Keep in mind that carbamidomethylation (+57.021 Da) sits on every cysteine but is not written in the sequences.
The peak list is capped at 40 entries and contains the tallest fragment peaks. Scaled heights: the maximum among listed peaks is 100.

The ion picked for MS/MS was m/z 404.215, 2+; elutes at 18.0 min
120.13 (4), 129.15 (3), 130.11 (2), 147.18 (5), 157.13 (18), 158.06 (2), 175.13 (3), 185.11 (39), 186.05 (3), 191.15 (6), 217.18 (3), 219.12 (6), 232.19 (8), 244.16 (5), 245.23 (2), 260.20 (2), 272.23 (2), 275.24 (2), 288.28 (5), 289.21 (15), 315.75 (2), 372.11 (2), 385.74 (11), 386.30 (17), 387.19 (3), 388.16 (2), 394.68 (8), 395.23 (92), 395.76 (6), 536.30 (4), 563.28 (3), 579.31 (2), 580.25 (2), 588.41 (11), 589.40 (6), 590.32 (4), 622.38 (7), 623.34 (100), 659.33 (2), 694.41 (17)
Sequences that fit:
- IASEM[+15.9949]LK (high)
Molecular formula: C34H62N8O12S
Calculated mass: 806.4208 Da
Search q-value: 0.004
Source protein: Small ribosomal subunit protein eS1 (AB1Y20_008454, A0AB34IT31)
Precursor neutral mass: 806.415 Da
Stretches of unproven order: E4-M5
Labelled peaks:
y_1-H2O: 129.15
y_1: 147.18
a_2: 157.13
b_2: 185.11
a_3: 244.16
y_2: 260.20
b_3: 272.23
parent-H2O 2+: 395.23
y_4: 536.30
y_5: 623.34
y_6: 694.41

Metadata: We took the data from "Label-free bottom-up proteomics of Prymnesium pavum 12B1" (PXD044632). Sample origin: Prymnesium parvum. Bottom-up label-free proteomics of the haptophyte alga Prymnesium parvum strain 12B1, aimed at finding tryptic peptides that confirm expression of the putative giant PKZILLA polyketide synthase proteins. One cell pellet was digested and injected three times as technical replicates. Enzyme used for proteolysis: trypsin. MS instrument: Orbitrap Fusion | fragmentation: CID. Low-resolution MS/MS; allow 0.5 m/z on fragment masses.